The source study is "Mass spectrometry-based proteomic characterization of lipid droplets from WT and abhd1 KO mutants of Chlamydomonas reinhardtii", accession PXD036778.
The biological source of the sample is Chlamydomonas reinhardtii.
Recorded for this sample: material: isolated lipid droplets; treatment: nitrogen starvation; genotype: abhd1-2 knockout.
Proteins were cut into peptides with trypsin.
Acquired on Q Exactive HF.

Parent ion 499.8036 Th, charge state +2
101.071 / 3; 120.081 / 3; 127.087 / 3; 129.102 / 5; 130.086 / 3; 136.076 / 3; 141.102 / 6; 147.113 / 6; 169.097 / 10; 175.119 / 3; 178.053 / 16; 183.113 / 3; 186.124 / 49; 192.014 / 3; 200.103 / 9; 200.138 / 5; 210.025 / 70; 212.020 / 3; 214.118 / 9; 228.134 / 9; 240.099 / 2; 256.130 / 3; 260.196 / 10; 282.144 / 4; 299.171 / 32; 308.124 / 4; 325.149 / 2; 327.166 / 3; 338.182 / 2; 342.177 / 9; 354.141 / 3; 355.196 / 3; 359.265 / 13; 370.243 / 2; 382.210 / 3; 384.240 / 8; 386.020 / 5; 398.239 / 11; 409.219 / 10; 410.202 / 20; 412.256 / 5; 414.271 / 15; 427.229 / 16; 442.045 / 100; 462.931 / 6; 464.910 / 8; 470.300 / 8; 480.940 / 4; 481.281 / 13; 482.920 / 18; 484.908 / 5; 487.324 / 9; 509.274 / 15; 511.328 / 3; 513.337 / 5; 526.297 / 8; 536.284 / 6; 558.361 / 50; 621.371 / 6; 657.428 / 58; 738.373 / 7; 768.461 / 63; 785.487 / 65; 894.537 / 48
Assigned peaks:
101.071 imm. Q
129.102 y1-H2O
130.086 y1-NH3
147.113 y1
186.124 a2
214.118 b2
260.196 y2
299.171 int(QVA)
325.149 b3-NH3
342.177 b3
359.265 y3
398.239 int(VQVA)
412.256 int(AQVL)
427.229 int(QVAQ)
470.300 y4-NH3
487.324 y4
558.361 y5
657.428 y6
768.461 y7-NH3
785.487 y7
Best match: NVQVAQVLK
Match confidence: very high
Close rivals: none in contention
Chemical formula: C44H79N13O13 | Error: +0.6 ppm | Matched intensity: 47% | Backbone bonds with an ion: 7 of 8 | Residues whose order the peaks leave open: N1-V2